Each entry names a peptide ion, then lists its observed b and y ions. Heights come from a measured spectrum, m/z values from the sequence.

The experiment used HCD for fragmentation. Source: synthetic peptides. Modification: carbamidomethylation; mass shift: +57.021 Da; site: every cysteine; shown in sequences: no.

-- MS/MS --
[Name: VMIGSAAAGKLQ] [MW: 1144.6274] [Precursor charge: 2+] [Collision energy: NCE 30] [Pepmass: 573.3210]
m/z|I|ion
147.08|18|y1
231.12|100|b2
260.16|11|y2
294.18|1|y6(2+)
329.70|1|y7(2+)
344.20|9|b3
373.21|3|y8(2+)
388.26|8|y3
401.22|5|b4
401.72|1|y9(2+)
445.28|35|y4
458.27|13|y10(2+)
488.25|2|b5
516.31|37|y5
523.79|4|y11(2+)
559.29|3|b6
587.35|43|y6
630.33|3|b7
658.39|22|y7
701.37|2|b8
745.42|19|y8
802.44|61|y9
886.48|2|b10
915.53|33|y10
999.57|3|b11
1046.57|3|y11

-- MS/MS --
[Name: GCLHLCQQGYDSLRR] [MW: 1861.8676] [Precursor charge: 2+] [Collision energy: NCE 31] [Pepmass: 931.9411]
m/z|I|ion
175.12|82|y1
218.06|11|b2
468.20|45|b4
531.34|100|y4
581.29|36|b5
698.34|12|y11(2+)
741.32|11|b6
766.87|11|y12(2+)
823.41|15|y13(2+)
844.89|7|b14(2+)
866.45|7|y7
869.38|12|b7
1217.52|10|b10
1282.60|8|y10
1332.55|52|b11
1688.76|22|b14

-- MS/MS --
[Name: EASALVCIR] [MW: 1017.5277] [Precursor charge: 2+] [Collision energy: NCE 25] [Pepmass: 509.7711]
m/z|I|ion
175.12|6|y1
201.09|14|b2
274.15|1|y4(2+)
288.12|5|b3
288.20|5|y2
330.70|10|y5(2+)
359.16|5|b4
366.22|2|y6(2+)
409.73|6|y7(2+)
445.25|1|y8(2+)
448.23|56|y3
472.24|4|b5
547.30|100|y4
571.31|1|b6
660.39|59|y5
731.42|19|y6
818.46|44|y7
889.49|2|y8

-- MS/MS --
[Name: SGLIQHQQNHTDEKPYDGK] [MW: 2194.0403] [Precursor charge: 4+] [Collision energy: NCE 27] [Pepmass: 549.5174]
m/z|I|ion
145.06|15|b2
147.11|14|y1
204.13|42|y2
258.14|32|b3
290.14|19|y5(2+)
371.23|6|b4
418.71|28|y7(2+)
566.26|34|y14(3+)
572.29|7|b10(2+)
579.28|29|y5
608.95|39|y15(3+)
646.64|100|y16(3+)
652.30|33|y11(2+)
664.65|42|b17(3+)
680.32|56|b12(2+)
684.34|59|y17(3+)
703.34|34|y18(3+)

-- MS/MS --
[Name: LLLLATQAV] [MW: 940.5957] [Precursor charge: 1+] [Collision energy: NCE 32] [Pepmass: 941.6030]
m/z|I|ion
118.09|3|y1
189.12|1|y2
227.18|79|b2
317.18|8|y3
340.26|100|b3
418.23|7|y4
453.34|19|b4
489.27|3|y5
524.38|19|b5
602.35|2|y6
625.43|8|b6
715.43|1|y7
753.49|6|b7
824.52|9|b8

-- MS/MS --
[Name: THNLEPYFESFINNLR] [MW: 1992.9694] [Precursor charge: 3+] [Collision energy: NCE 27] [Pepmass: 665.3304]
m/z|I|ion
175.12|9|y1
239.11|11|b2
288.20|7|y2
298.15|1|b5(2+)
315.19|5|y5(2+)
346.67|19|b6(2+)
353.16|6|b3
388.72|6|y6(2+)
402.25|14|y3
428.20|11|b7(2+)
432.24|5|y7(2+)
466.24|10|b4
501.74|27|b8(2+)
516.29|77|y4
566.26|19|b9(2+)
570.30|3|y9(2+)
595.28|79|b5
609.77|14|b10(2+)
629.37|100|y5
692.34|14|b6
700.35|8|y11(2+)
776.44|51|y6
855.40|74|b7
863.47|80|y7
910.44|2|b15(2+)
992.52|40|y8
1002.47|25|b8
1131.51|12|b9
1139.58|14|y9
1218.54|10|b10
1302.65|2|y10
1365.61|3|b11

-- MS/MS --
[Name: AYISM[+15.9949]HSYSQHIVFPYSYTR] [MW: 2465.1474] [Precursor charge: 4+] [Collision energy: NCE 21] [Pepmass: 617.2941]
m/z|I|ion
220.12|2|y3(2+)
235.11|28|b2
263.63|5|y4(2+)
276.17|4|y2
348.19|4|b3
393.69|19|y6(2+)
439.23|12|y3
467.23|4|y7(2+)
478.89|6|b12(3+)
511.91|6|b13(3+)
526.26|51|y4
560.93|10|b14(3+)
593.28|7|b15(3+)
661.29|4|b11(2+)
676.65|2|b17(3+)
677.98|3|y16(3+)
689.33|12|y5
706.99|37|y17(3+)
717.83|7|b12(2+)
744.69|100|y18(3+)
749.38|2|y12(2+)
767.36|20|b13(2+)
786.38|15|y6
799.04|9|y19(3+)
840.90|67|b14(2+)
933.45|7|y7
970.95|4|b16(2+)
1014.47|2|b17(2+)
1032.51|4|y8

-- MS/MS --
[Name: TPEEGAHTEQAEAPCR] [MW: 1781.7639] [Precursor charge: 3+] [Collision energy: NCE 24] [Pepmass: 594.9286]
m/z|I|ion
175.12|6|y1
199.11|42|b2
216.60|9|y3(2+)
252.12|7|y4(2+)
328.15|13|b3
352.16|7|y6(2+)
361.66|10|b7(2+)
412.18|18|b8(2+)
416.19|14|y7(2+)
432.20|68|y3
457.19|15|b4
476.70|61|b9(2+)
503.24|67|y4
531.24|21|y9(2+)
540.73|84|b10(2+)
576.25|73|b11(2+)
585.25|13|b6
632.28|86|y5
635.29|10|y11(2+)
640.77|62|b12(2+)
663.80|51|y12(2+)
676.29|36|b13(2+)
703.32|56|y6
722.31|15|b7
728.32|57|y13(2+)
792.84|100|y14(2+)
831.38|36|y7
841.37|30|y15(2+)
952.40|12|b9

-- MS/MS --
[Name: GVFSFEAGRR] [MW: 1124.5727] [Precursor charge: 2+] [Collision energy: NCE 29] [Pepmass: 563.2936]
m/z|I|ion
157.10|28|b2
175.12|88|y1
304.17|30|b3
368.20|14|y6(2+)
388.24|12|y3
391.20|13|b4
411.71|28|y7(2+)
459.28|43|y4
485.25|100|y8(2+)
534.78|15|y9(2+)
588.32|22|y5
667.31|5|b6
735.39|25|y6
822.42|31|y7
951.47|47|b9
969.49|60|y8

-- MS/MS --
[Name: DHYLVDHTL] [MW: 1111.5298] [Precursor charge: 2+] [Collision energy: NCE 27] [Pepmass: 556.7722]
m/z|I|ion
132.10|1|y1
233.15|15|y2
253.09|100|b2
370.21|8|y3
416.16|37|b3
440.70|29|b7(2+)
485.24|9|y4
491.22|32|b8(2+)
499.26|12|y8(2+)
529.24|12|b4
584.30|10|y5
628.31|12|b5
697.39|18|y6
743.34|17|b6
860.45|31|y7
880.39|5|b7

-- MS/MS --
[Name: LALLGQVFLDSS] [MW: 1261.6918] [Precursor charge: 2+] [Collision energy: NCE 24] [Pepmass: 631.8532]
m/z|I|ion
106.05|26|y1
185.13|71|b2
193.08|100|y2
298.21|98|b3
308.11|47|y3
411.30|44|b4
421.19|31|y4
568.26|66|y5
596.38|41|b6
667.33|26|y6
695.45|94|b7
842.51|65|b8
852.41|20|y8
955.60|31|b9
1070.62|63|b10
1078.58|11|y10
1157.66|10|b11

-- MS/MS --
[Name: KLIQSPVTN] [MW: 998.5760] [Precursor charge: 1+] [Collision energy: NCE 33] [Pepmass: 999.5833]
m/z|I|ion
133.06|3|y1
234.11|54|y2
242.19|7|b2
333.18|6|y3
355.27|26|b3
430.23|100|y4
483.33|19|b4
517.26|47|y5
570.36|75|b5
645.32|12|y6
667.41|9|b6
758.40|5|y7
766.48|33|b7
867.53|28|b8

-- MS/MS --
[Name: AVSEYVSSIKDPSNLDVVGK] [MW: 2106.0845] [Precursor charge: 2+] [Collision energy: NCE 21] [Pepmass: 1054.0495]
m/z|I|ion
204.13|30|y2
303.20|31|y3
402.27|27|y4
517.30|11|y5
550.25|25|b5
649.32|13|b6
736.35|11|b7
853.42|19|b16(2+)
860.96|20|y16(2+)
902.95|30|b17(2+)
928.51|100|y9
936.47|18|b9
952.49|12|b18(2+)
969.00|21|y18(2+)
1043.54|42|y10
1171.63|42|y11
1179.59|83|b11
1284.72|13|y12
1458.78|22|y14